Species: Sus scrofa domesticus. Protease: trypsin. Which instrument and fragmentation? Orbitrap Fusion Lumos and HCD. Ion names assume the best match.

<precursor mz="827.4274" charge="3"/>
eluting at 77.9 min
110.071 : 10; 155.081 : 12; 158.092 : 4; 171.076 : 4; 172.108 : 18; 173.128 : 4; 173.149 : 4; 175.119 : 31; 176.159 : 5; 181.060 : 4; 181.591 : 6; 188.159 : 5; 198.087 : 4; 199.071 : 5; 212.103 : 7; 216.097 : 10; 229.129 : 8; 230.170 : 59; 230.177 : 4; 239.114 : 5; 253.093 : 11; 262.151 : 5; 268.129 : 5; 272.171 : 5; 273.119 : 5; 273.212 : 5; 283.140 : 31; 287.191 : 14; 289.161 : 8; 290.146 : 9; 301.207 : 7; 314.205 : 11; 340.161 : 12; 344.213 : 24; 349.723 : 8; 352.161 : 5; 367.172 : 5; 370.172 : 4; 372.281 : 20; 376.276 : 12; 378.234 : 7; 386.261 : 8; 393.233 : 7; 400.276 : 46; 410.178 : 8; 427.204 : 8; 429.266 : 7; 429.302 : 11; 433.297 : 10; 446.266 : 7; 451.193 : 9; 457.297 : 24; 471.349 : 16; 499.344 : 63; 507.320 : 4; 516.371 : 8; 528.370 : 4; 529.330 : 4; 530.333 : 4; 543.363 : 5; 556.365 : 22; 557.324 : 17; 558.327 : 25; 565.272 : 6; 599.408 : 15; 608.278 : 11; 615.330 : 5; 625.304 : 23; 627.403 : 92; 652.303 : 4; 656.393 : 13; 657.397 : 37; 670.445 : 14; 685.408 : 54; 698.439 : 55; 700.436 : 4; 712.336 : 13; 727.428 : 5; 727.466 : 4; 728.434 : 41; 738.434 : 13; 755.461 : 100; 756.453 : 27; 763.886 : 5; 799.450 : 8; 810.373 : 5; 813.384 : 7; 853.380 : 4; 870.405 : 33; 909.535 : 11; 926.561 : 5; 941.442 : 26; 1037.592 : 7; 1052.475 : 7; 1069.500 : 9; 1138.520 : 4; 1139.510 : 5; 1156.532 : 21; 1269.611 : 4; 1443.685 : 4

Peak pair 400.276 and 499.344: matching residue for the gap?
Here the gap is 99.068, a match for valine (V) with its residue mass of 99.068.

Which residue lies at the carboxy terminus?
R (arginine).

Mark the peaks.
175.12 is y1 +R, 290.15 is y2 +D, 427.20 is y3 +H, 625.30 is y5 +PT, 712.34 is y6 +S, 813.38 is y7 +T, 870.41 is y8 +G, 941.44 is y9 +A, 1069.50 is y10 +Q, 1156.53 is y11 +S, 1269.61 is y12 +L, 1443.69 is y14 +SS, 287.19 is b1 +[+229.1629]-G, 400.28 is b2 +L, 499.34 is b3 +V, 627.40 is b4 +Q, 698.44 is b5 +A, 755.46 is b6 +G, 909.54 is b8 +PG, 1037.59 is b9 +Q, 158.09 is y1-NH3, 273.12 is y2-NH3, 410.18 is y3-NH3, 608.28 is y5-NH3, 853.38 is y8-NH3, 1052.48 is y10-NH3, 1138.52 is y11-H2O, 1139.51 is y11-NH3, 738.43 is b6-NH3, 372.28 is a2, 471.35 is a3, 599.41 is a4, 670.45 is a5, 727.47 is a6, 155.08 is internal-GP, 198.09 is internal-QS-H2O, 212.10 is internal-GPG, 216.10 is internal-QS, 239.11 is internal-TH, 253.09 is internal-HD, 283.14 is internal-PGQ, 340.16 is internal-GPGQ, 370.17 is internal-PGQS, 451.19 is internal-PTHD, 110.07 is imm H, 230.17 is whole tag

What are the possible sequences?
[+229.1629]-GLVQAGPGQSSLSQAGTSPTHDR
Estimated probability: 99%